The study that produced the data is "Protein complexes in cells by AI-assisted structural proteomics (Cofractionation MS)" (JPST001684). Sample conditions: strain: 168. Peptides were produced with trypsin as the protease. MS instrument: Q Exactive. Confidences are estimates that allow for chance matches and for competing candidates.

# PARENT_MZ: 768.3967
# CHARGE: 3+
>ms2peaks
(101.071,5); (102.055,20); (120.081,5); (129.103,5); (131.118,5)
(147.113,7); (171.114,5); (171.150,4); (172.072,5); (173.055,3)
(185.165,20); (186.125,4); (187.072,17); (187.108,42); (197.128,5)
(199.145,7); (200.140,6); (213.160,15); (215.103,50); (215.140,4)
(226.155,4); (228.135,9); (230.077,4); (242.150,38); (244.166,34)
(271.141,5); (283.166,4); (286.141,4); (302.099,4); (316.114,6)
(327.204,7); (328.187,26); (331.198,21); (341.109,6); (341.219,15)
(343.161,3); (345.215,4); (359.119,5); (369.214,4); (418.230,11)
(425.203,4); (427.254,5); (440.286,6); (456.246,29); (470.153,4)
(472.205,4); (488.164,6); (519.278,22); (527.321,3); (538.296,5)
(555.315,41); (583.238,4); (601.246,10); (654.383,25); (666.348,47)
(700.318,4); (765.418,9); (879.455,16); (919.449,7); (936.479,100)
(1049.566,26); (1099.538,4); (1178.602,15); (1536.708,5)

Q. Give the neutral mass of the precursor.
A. 2302.168 Da; that is (m/z − 1.00728) times 3.

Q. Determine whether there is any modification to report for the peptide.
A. No modification to report.

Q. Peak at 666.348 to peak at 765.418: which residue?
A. The distance between the peaks is 99.070, which fits the residue mass of valine (V), 99.068.

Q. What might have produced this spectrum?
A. DVLQVVIGDGEEIGNVFTSSPK - 0.99

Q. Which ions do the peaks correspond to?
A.
147.113 → y1
244.166 → y2
331.198 → y3
418.230 → y4
519.278 → y5
666.348 → y6
765.418 → y7
879.455 → y8
936.479 → y9
1049.566 → y10
1178.602 → y11
1536.708 → y15
215.103 → b2
328.187 → b3
456.246 → b4
555.315 → b5
654.383 → b6
129.103 → y1-H2O
226.155 → y2-H2O
919.449 → y9-NH3
187.108 → a2
527.321 → a5
171.114 → int IG
171.150 → int VV-CO
172.072 → int GN
173.055 → int GD
185.165 → int VL-CO
187.072 → int GE
199.145 → int VV
200.140 → int QV-CO
213.160 → int VL
228.135 → int QV
230.077 → int GDG
242.150 → int LQ
271.141 → int GNV
286.141 → int IGD
302.099 → int DGE
316.114 → int GEE
327.204 → int QVV
341.219 → int VLQ
343.161 → int IGDG
359.119 → int GDGE
440.286 → int VLQV
101.071 → imm Q
102.055 → imm E
120.081 → imm F